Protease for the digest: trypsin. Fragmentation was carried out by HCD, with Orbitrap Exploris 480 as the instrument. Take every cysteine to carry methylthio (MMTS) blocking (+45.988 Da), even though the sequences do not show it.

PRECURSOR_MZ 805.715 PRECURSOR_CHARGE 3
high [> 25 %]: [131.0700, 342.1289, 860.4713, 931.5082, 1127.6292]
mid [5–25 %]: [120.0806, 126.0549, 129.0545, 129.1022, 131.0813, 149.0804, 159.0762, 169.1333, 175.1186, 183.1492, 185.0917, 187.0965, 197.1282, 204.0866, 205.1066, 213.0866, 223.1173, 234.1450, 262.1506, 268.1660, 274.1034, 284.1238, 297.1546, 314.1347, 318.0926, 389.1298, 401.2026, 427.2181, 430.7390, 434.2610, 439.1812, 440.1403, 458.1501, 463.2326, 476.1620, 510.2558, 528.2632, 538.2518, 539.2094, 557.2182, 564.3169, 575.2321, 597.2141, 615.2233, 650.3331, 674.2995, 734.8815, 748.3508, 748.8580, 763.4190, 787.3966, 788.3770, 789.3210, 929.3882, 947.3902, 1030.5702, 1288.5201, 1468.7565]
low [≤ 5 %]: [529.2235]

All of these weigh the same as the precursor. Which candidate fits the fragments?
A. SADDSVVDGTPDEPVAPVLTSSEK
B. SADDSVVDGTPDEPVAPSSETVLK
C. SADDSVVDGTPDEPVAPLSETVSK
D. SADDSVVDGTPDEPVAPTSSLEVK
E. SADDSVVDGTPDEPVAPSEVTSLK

SADDSVVDGTPDEPVAPLSETVSK, listed as C.

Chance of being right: 99%
Peak annotations: 860.4713 y8, 931.5082 y9, 342.1289 internal-PDE, 1127.6292 y11, 650.3331 y6, 430.7390 y8²⁺, 213.0866 internal-PD, 169.1333 internal-PV-CO, 197.1282 internal-PV, 557.2182 b6-H2O, 1030.5702 y10, 947.3902 b10, 575.2321 b6, 434.2610 y4, 159.0762 b2, 389.1298 b4, 268.1660 internal-PVA, 564.3169 y11²⁺, 763.4190 y7, 131.0813 a2, 734.8815 y14²⁺, 458.1501 b5-H2O, 274.1034 b3, 929.3882 b10-H2O, 476.1620 b5, 129.1022 y1-H2O, 234.1450 y2, 674.2995 b7, 1468.7565 y14, 1288.5201 b13, 314.1347 internal-TPD, 538.2518 internal-PDEPV, 318.0926 internal-DDS, 427.2181 internal-PLSE, 528.2632 internal-PLSET, 185.0917 internal-PD-CO, 789.3210 b8, 401.2026 internal-DSVV, 439.1812 internal-PDEP